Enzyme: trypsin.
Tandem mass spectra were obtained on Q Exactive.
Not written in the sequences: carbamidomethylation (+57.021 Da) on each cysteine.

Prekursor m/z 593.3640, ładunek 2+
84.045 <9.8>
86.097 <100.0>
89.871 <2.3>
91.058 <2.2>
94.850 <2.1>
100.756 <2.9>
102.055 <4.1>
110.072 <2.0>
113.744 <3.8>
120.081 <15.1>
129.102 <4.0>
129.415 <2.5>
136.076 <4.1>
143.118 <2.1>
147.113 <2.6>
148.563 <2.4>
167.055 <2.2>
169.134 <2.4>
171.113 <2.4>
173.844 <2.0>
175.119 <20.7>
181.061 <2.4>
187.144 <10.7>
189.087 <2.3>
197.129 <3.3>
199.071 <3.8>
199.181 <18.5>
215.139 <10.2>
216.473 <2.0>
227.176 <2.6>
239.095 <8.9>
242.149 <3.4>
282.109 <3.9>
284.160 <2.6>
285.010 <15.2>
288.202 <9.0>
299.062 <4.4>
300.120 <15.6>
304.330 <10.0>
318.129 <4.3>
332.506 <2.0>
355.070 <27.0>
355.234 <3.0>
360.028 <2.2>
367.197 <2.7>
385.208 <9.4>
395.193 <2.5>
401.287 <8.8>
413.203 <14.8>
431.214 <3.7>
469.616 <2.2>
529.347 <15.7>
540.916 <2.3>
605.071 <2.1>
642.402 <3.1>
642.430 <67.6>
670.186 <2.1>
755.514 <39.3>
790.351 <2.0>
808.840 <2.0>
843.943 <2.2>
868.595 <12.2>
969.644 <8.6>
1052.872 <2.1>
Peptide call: ESTLILQLLR (prob. 99%)
Molecular formula: C53H96N14O16; Theoretical neutral mass: 1184.7129 Da; Intensity explained: 69%; Bonds covered: 8 of 9; Precursor neutral mass: 1184.713 Da
Marked peaks: y1 +R at 175.119; y2 +L at 288.202; y3 +L at 401.287; y4 +Q at 529.347; y5 +L at 642.430; y6 +I at 755.514; y7 +L at 868.595; y8 +T at 969.644; b3 +EST at 318.129; b4 +L at 431.214; b2-H2O at 199.071; b3-H2O at 300.120; b4-H2O at 413.203; a1 at 102.055; a2 at 189.087; int. TL-CO at 187.144; int. TL-H2O at 197.129; int. LI-CO at 199.181; int. TL at 215.139; int. LI at 227.176; int. LQ at 242.149; int. ILQ at 355.234; immonium E-H2O at 84.045; immonium L/I at 86.097